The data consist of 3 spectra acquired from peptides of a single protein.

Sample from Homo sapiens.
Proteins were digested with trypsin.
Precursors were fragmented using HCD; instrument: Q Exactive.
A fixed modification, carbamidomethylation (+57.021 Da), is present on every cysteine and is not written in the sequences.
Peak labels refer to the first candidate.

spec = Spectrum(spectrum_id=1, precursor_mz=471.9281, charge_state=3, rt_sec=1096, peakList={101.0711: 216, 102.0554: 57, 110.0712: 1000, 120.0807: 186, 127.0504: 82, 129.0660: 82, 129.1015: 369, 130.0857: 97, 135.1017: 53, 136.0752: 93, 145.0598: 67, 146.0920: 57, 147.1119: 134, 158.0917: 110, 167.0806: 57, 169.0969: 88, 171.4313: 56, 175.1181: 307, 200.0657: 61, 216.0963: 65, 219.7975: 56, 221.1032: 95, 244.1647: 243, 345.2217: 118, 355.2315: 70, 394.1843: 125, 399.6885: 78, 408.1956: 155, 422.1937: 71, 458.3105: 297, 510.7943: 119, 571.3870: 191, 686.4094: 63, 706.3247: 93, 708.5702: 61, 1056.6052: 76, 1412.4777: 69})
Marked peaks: y1+ +R 175.1181 | y3+ +GL 345.2217 | y4+ +I 458.3105 | y5+ +L 571.3870 | y9++ 510.7943 | b2+ +AG 129.0660 | b4+ +QH 394.1843 | b7+ +PSQ 706.3247 | b8++ +H 422.1937 | y1-NH3+ 158.0917 | a2+ 101.0711 | int(SQ) 216.0963 | immonium H 110.0712
Match: AGQHPSQHLIGLR (prob. 0.99)

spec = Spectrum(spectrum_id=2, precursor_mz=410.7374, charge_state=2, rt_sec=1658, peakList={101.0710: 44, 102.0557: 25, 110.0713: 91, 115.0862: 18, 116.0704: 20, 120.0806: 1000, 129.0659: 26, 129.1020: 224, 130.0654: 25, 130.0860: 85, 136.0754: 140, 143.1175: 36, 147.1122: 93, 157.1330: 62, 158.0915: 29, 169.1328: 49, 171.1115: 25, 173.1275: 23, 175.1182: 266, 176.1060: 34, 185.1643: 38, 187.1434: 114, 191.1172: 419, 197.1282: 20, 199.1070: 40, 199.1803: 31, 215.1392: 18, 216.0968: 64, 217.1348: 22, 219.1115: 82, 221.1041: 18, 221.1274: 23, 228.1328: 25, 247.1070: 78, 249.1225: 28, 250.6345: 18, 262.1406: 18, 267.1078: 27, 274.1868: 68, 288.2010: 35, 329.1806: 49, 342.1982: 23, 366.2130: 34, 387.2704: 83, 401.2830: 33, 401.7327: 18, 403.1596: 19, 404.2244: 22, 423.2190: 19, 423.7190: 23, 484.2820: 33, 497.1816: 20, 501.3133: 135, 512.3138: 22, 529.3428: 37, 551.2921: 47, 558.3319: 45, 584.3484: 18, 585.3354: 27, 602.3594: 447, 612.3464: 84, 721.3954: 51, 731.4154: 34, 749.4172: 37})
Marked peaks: y1+ +R 175.1182 | y2+ +V 274.1868 | y3+ +L 387.2704 | y4+ +N 501.3133 | y5+ +T 602.3594 | b2+ +AF 219.1115 | y1-NH3+ 158.0915 | y4-NH3+ 484.2820 | y5-H2O+ 584.3484 | y5-NH3+ 585.3354 | y6-H2O+ 731.4154 | y6-H2O++ 366.2130 | a2+ 191.1172 | prec-H2O++ 401.7327 | int(TN) 216.0968 | int(FT-CO) 221.1274 | int(NL) 228.1328 | int(FT) 249.1225 | int(TNL) 329.1806 | immonium F 120.0806
Match: AFTNLVR (prob. 0.99)

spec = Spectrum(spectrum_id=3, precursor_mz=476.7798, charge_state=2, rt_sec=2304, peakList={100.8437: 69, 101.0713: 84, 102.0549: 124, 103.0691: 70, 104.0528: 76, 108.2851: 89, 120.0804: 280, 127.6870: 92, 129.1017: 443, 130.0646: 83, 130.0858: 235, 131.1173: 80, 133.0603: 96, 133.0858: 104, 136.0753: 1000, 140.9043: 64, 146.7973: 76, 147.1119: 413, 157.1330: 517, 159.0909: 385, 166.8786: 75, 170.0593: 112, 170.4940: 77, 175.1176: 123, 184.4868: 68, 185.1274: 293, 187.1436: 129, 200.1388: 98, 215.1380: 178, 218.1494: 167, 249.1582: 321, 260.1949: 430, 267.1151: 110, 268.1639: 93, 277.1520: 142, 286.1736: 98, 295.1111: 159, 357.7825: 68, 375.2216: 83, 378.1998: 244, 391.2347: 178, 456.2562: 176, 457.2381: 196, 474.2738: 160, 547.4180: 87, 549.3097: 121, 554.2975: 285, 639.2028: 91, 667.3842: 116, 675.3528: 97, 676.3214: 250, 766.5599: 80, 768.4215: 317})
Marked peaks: y1+ +K 147.1119 | y2+ +L 260.1949 | y3+ +M 391.2347 | y4+ +Y 554.2975 | y5+ +L 667.3842 | y6+ +T 768.4215 | b2+ +LA 185.1274 | b3+ +T 286.1736 | y1-H2O+ 129.1017 | y1-NH3+ 130.0858 | b3-H2O+ 268.1639 | b6-H2O+ 675.3528 | a2+ 157.1330 | int(TL-CO) 187.1436 | int(TL) 215.1380 | int(LY-CO) 249.1582 | int(YM-CO) 267.1151 | int(LY) 277.1520 | int(YM) 295.1111 | int(TLY) 378.1998 | immonium M 104.0528 | immonium Y 136.0753
Match: LATLYMLK (prob. 0.99)

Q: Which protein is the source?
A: Vezatin (VEZT, Q9HBM0).

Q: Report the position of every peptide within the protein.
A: AFTNLVR (213-219), AGQHPSQHLIGLR (247-259), LATLYMLK (275-282).

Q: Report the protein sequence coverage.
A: 28 out of 779 residues (4%).